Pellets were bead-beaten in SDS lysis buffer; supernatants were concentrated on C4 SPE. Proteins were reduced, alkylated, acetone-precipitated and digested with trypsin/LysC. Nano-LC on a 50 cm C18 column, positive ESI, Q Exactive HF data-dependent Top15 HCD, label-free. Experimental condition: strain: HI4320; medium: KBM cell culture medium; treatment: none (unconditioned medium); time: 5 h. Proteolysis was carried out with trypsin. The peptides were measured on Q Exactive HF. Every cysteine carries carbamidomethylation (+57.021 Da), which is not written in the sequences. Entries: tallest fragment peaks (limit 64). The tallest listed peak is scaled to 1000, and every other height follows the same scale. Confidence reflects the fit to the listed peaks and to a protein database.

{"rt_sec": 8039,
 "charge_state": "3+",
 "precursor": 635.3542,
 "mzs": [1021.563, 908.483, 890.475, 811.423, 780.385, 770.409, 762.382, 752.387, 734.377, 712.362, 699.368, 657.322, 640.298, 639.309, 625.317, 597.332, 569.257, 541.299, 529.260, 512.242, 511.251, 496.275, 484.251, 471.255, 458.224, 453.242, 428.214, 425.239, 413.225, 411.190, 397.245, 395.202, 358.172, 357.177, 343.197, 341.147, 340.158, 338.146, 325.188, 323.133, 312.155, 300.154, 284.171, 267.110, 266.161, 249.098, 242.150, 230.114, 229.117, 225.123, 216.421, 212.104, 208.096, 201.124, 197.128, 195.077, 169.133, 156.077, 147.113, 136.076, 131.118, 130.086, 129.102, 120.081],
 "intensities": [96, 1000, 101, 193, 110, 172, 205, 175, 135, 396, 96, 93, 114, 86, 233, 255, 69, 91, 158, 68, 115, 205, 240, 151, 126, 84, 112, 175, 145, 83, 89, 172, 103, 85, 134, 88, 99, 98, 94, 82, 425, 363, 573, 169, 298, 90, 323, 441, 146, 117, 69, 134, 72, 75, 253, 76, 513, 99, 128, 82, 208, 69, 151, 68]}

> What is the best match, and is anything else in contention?
* IQTQIDAIIPVDLAEHK - 0.99

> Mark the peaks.
- y8, 908.48
- y2, 284.17
- int. PV-CO, 169.13
- int. QT, 230.11
- int. PVD, 312.16
- y6, 712.36
- int. IDA, 300.15
- b2, 242.15
- y2-H2O, 266.16
- y5, 597.33
- int. PV, 197.13
- y4, 484.25
- int. PVDLAE, 625.32
- int. PVDLA, 496.28
- y7, 811.42
- int. IPVD, 425.24
- b7-H2O, 752.39
- y3-H2O, 395.20
- b7, 770.41
- int. EH, 267.11
- b4, 471.26
- y1-H2O, 129.10
- int. ID, 229.12
- int. QT-H2O, 212.10
- b3, 343.20
- y1, 147.11
- int. TQID, 458.22
- b2-NH3, 225.12
- int. QIDA, 428.21
- int. QTQ, 358.17
- y8-H2O, 890.48
- int. QTQ-H2O, 340.16
- int. AEH, 338.15
- b6, 699.37
- y9, 1021.56
- b3-H2O, 325.19
- int. EH-H2O, 249.10
- int. QID, 357.18
- b4-H2O, 453.24
- int. ID-CO, 201.12
- y1-NH3, 130.09

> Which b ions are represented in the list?
b2, b3, b4, b6 and b7.